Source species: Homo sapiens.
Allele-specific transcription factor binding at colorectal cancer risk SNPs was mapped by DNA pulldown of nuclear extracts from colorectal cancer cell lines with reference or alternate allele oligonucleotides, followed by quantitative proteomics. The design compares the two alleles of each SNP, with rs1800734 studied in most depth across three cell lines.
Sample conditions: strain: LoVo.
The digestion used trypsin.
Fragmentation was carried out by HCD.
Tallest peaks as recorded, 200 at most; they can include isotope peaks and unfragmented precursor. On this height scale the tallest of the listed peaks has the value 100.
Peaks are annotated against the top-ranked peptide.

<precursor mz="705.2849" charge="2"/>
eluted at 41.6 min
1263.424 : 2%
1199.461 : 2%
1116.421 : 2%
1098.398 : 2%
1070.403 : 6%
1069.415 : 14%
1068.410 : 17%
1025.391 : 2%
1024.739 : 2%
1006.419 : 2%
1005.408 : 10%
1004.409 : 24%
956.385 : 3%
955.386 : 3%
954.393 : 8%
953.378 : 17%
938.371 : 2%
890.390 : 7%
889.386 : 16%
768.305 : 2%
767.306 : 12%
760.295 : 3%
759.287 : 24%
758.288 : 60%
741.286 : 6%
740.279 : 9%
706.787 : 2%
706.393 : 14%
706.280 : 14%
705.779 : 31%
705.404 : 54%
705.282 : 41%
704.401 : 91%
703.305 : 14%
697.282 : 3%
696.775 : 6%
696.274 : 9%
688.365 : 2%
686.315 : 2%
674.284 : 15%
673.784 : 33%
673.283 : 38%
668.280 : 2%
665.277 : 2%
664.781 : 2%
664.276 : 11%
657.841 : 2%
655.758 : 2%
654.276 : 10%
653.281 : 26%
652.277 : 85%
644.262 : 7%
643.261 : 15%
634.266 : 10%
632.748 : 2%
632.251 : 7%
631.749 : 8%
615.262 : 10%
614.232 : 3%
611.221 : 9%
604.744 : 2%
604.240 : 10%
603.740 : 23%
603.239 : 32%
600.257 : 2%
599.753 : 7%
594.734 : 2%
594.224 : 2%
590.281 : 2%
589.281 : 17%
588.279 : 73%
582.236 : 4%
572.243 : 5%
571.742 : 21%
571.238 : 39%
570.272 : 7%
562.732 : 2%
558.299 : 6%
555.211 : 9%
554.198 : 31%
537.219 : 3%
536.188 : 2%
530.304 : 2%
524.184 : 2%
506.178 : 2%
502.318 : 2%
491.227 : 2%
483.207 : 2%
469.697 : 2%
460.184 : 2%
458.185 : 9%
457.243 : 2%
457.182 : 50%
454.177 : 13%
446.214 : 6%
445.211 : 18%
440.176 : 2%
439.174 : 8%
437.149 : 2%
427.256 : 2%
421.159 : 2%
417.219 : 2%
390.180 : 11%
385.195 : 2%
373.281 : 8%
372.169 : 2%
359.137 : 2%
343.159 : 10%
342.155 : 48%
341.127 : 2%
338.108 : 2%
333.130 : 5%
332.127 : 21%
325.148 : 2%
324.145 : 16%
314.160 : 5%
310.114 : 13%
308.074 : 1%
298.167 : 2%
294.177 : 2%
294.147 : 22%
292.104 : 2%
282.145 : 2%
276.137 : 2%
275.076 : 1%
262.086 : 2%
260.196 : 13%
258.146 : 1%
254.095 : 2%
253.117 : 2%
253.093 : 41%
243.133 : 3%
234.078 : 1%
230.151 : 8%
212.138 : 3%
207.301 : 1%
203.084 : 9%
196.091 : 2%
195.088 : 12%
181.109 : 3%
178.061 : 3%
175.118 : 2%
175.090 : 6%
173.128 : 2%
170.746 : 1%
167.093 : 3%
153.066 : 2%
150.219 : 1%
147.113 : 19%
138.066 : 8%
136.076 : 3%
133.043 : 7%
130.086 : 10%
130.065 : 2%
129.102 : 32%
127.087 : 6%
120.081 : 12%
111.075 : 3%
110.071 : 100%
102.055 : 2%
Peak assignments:
* 147.113 = y1+ +K
* 294.147 = y2+ +M[Oxidation]
* 454.177 = y3+ +C[Carbamidomethyl]
* 652.277 = y5+ +PT
* 767.306 = y6+ +D
* 953.378 = y7+ +W
* 1068.410 = y8+ +D
* 603.239 = y9++ +H
* 631.749 = y10++ +G
* 342.155 = b3+ +FGH
* 457.182 = b4+ +D
* 643.261 = b5+ +W
* 758.288 = b6+ +D
* 1116.421 = b9+ +PTC[Carbamidomethyl]
* 129.102 = y1-H2O+
* 130.086 = y1-NH3+
* 230.151 = y2-CH4SO+
* 276.137 = y2-H2O+
* 390.180 = y3-CH4SO+
* 437.149 = y3-NH3+
* 491.227 = y4-CH4SO+
* 537.219 = y4-H2O+
* 588.279 = y5-CH4SO+
* 634.266 = y5-H2O+
* 703.305 = y6-CH4SO+
* 889.386 = y7-CH4SO+
* 1004.409 = y8-CH4SO+
* 571.238 = y9-CH4SO++
* 599.753 = y10-CH4SO++
* 324.145 = b3-H2O+
* 439.174 = b4-H2O+
* 740.279 = b6-H2O+
* 938.371 = b8-H2O+
* 469.697 = b8-H2O++
* 1098.398 = b9-H2O+
* 1199.461 = b10-CH4SO+
* 314.160 = a3+
* 615.262 = a5+
* 673.283 = prec-CH4SO++
* 696.274 = prec-H2O++
* 705.282 = prec++
* 167.093 = internal GH-CO
* 195.088 = internal GH
* 253.093 = internal HD
* 262.086 = internal TC[Carbamidomethyl]
* 308.074 = internal C[Carbamidomethyl]M[Oxidation]
* 310.114 = internal GHD
* 341.127 = internal PTC[Carbamidomethyl]-H2O
* 359.137 = internal PTC[Carbamidomethyl]
* 554.198 = internal HDWD
* 110.071 = immonium H
* 120.081 = immonium F
* 133.043 = immonium C(cam)
* 111.075 = immonium H M+1
* 196.091 = internal GH M+1
* 254.095 = internal HD M+1
* 325.148 = b3-H2O+ M+1
* 343.159 = b3+ M+1
* 440.176 = b4-H2O+ M+1
* 458.185 = b4+ M+1
* 571.742 = y9-CH4SO++ M+1
* 572.243 = y9-CH4SO++ M+2
* 589.281 = y5-CH4SO+ M+1
* 590.281 = y5-CH4SO+ M+2
* 600.257 = y10-CH4SO++ M+1
* 603.740 = y9++ M+1
* 604.240 = y9++ M+2
* 604.744 = y9++ M+3
* 632.251 = y10++ M+1
* 632.748 = y10++ M+2
* 644.262 = b5+ M+1
* 653.281 = y5+ M+1
* 673.784 = prec-CH4SO++ M+1
* 674.284 = prec-CH4SO++ M+2
* 696.775 = prec-H2O++ M+1
* 697.282 = prec-H2O++ M+2
* 705.779 = prec++ M+1
* 706.280 = prec++ M+2
* 706.787 = prec++ M+3
* 741.286 = b6-H2O+ M+1
* 759.287 = b6+ M+1
* 760.295 = b6+ M+2
* 768.305 = y6+ M+1
* 890.390 = y7-CH4SO+ M+1
* 1005.408 = y8-CH4SO+ M+1
* 1006.419 = y8-CH4SO+ M+2
* 1069.415 = y8+ M+1
Ranked matches:
#1 FGHDWDPTC[Carbamidomethyl]M[Oxidation]K (0.99)
Mods: carbamidomethylation on C9 and oxidation on M10; Precursor error: +0.9 ppm; Explained intensity: 76%; Bond coverage: 9 of 10; Source protein: Thioredoxin-like protein 4A (TXNL4A, P83876); Position in protein: 30-40; Taxon: Homo sapiens